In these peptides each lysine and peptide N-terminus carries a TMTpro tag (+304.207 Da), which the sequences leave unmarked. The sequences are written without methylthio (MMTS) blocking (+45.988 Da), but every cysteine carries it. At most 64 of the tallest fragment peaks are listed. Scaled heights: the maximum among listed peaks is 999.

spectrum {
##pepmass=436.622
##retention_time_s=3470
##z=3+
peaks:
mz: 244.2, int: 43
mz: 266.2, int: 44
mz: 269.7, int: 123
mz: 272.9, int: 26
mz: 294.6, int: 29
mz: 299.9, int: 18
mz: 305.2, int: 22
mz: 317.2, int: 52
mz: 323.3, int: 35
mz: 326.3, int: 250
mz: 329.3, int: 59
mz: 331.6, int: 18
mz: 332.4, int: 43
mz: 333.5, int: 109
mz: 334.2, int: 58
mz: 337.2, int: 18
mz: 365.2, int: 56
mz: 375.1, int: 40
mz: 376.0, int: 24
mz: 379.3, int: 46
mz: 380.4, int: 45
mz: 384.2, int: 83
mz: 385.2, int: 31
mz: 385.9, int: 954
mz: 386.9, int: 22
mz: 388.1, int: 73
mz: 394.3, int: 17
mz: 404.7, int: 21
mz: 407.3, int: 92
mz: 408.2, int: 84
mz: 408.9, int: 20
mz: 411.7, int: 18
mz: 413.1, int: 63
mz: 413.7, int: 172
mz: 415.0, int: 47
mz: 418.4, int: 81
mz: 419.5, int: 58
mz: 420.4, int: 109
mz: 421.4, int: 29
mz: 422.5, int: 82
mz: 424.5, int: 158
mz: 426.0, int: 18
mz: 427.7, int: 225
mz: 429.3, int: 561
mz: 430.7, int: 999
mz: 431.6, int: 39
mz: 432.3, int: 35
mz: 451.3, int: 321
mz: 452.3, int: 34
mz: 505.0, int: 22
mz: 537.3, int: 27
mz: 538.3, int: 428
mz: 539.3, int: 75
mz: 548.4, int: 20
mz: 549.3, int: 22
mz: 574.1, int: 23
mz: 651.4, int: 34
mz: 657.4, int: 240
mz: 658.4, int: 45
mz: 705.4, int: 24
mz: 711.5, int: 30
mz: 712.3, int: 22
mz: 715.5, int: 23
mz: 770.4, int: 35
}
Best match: AAPILSK (90%)
Mods: only the fixed ones
Chemical formula: C48[13C]14H108N10[15N]4O15
Explained intensity: 64%
Bonds covered: 3 of 6
Protein: Ankyrin-3 (ANK3, Q12955)
Location: 324-330
Organism: Homo sapiens
Neutral mass: 1306.844 Da
Residues whose order the peaks leave open: A1-I4
Peak assignments: 269.7: y2 2+, 326.3: y3 2+, 385.9: b5 2+, 420.4: b6-H2O 2+, 422.5: y5-H2O 2+, 429.3: b6 2+, 430.7: prec-H2O 3+, 451.3: y1, 452.3: y1 isotope, 538.3: y2, 539.3: y2 isotope, 651.4: y3, 657.4: b4, 658.4: b4 isotope, 770.4: b5

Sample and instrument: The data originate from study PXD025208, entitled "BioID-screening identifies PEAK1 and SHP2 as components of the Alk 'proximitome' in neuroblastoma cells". Material from Homo sapiens was analysed. The study used BioID proximity labelling to identify proteins near the receptor tyrosine kinase ALK in neuroblastoma cells. Cells expressing inducible ALK-BirA* fusions were stimulated with ALKAL ligands with or without the ALK inhibitor lorlatinib. Biotinylated proteins were pulled down and quantified by TMT multiplexing. Experimental condition: strain: neuroblastoma cell line expressing inducible ALK-BirA*; material: cells; extract: streptavidin pull-down of biotinylated proteins. Proteolysis was carried out with trypsin. Acquisition: CID on Orbitrap Fusion Lumos. The fragment scans are low resolution (about ±0.5 m/z).